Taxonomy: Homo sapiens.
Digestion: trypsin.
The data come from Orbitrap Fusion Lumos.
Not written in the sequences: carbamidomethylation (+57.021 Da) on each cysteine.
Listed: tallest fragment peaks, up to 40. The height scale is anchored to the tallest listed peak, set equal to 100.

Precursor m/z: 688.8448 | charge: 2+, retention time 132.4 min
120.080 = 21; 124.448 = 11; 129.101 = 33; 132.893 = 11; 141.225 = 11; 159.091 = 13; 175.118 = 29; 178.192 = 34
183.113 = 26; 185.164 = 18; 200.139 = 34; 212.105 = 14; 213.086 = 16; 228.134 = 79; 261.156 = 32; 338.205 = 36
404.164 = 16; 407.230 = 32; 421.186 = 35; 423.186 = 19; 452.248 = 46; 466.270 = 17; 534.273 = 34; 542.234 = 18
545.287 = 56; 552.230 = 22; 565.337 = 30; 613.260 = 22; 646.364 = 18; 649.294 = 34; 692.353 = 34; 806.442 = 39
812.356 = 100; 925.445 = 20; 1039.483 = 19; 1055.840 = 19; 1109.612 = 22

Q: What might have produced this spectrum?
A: [Gln->pyro-Glu]-QILNIYDLCNK (confident)

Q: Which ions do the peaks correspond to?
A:
129.101 y1-H2O
261.156 y2
338.205 b3
404.164 y3-NH3
421.186 y3
452.248 b4
534.273 y4
565.337 b5
649.294 y5
812.356 y6
925.445 y7
1039.483 y8

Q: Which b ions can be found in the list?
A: b3, b4 and b5.

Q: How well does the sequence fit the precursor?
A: Compared with the calculated m/z (688.8476), the error amounts to -4.0 ppm.